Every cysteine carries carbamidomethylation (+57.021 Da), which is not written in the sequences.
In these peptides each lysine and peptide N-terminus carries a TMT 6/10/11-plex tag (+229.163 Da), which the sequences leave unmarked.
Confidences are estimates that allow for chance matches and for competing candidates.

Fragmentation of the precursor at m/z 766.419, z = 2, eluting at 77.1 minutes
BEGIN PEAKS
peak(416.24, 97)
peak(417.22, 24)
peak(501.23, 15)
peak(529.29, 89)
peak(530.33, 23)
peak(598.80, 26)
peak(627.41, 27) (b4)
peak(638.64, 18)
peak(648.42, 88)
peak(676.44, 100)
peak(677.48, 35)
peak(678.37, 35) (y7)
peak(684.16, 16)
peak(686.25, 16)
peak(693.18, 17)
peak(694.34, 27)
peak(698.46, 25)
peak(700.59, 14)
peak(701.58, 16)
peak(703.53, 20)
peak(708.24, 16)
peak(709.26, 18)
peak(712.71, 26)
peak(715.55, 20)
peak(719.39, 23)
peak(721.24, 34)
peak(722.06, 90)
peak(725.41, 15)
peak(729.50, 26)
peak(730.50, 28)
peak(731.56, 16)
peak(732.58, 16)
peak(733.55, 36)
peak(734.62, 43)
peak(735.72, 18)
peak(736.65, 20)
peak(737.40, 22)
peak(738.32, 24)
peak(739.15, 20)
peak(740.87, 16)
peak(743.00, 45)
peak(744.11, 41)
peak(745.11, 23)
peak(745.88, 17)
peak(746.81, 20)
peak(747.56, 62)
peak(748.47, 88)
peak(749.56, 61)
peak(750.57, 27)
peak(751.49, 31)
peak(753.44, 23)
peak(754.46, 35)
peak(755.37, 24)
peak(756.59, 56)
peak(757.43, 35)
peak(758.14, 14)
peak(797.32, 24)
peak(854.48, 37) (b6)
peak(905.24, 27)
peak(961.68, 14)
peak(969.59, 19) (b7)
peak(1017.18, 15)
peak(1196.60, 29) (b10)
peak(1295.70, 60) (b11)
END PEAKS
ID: GQVINIDGGLVM(ox)A [50%] or anything else [50%]

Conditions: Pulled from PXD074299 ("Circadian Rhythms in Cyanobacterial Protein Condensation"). The specimen is from Synechococcus elongatus PCC 7942 = FACHB-805. Sample details: strain: PCC 7942; time: dawn; extract: soluble supernatant fraction. Proteins were digested with trypsin. For these measurements the instrument was Orbitrap Fusion Lumos and fragmentation was done by CID. Fragment tolerance: 0.5 m/z.